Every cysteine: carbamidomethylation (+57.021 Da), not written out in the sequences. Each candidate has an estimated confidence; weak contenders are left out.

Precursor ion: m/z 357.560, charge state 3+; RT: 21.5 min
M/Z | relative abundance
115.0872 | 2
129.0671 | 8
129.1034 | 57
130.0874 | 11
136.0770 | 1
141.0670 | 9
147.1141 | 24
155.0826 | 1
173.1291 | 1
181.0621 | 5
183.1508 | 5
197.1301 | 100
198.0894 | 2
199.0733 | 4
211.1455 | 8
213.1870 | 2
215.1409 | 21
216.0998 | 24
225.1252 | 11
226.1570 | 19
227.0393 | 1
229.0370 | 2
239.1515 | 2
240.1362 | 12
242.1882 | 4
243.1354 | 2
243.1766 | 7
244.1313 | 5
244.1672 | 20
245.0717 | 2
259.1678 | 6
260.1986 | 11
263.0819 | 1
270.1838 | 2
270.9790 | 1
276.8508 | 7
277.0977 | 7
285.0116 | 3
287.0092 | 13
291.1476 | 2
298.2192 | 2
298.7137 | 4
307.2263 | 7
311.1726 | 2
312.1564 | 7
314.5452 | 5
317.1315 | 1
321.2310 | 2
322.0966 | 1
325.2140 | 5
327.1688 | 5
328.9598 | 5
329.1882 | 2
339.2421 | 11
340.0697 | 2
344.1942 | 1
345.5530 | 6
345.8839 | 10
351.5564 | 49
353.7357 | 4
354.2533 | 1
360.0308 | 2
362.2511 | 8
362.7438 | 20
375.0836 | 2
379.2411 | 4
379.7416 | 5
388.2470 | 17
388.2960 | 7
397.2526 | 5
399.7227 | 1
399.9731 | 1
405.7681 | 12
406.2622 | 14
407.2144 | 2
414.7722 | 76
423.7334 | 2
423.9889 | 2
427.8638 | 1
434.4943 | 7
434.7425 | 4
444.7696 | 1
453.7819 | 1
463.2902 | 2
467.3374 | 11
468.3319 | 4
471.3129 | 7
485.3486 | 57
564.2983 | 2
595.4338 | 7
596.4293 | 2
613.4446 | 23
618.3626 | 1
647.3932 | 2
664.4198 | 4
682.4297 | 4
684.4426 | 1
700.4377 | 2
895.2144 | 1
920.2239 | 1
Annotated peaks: 147.1141 y_1; 260.1986 y_2; 388.2960 y_3; 485.3486 y_4; 243.1766 y_4^2+; 613.4446 y_5; 307.2263 y_5^2+; 414.7722 y_7^2+; 276.8508 y_7^3+; 471.3129 y_8^2+; 314.5452 y_8^3+; 243.1354 b_2; 129.1034 y_1-H2O; 130.0874 y_1-NH3; 242.1882 y_2-H2O; 467.3374 y_4-H2O; 298.7137 y_5-NH3^2+; 362.7438 y_6-NH3^2+; 405.7681 y_7-H2O^2+; 406.2622 y_7-NH3^2+; 225.1252 b_2-H2O; 312.1564 b_3-H2O; 453.7819 b_8-H2O^2+; 215.1409 a_2; 351.5564 parent-H2O^3+; 198.0894 int. SQ-H2O; 216.0998 int. SQ; 226.1570 int. KP; 339.2421 int. PKL; 344.1942 int. SQK; 354.2533 int. KPK
Top candidate: ELSQKPKLK - 99%
Chemical formula: C48H87N13O14; Bonds covered: 7 of 8; From protein: CHD1 helical C-terminal domain containing protein 1 (CHCT1, Q86WR6); Taxon: Homo sapiens; Order not fixed by the main ion series: S3-Q4

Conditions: The specimen is from Homo sapiens. Digest: trypsin. Fragmentation | HCD.